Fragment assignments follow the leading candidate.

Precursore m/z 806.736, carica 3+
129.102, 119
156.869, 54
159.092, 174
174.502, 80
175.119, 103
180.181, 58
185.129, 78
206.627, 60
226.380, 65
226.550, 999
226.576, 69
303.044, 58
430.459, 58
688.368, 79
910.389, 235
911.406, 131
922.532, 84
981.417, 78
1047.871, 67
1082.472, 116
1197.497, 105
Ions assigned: imm. W 159.092, y1 175.119, y7 910.389, b9 922.532, y8 981.417, y9 1082.472, y10 1197.497
Call: LDGKPVQLALWDTAGQEEYER [0.90]
Modified residues: none; Elemental formula: C107H164N28O36; Matched intensity: 31%; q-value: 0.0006; Neutral mass: 2417.186 Da; Order taken from the database: L1-A9, L10-W11, G15-E20

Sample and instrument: The sample was sourced from Fomitopsis pinicola. Proteolysis: trypsin. The mass spectrometer used for acquisition was Orbitrap Exploris 480.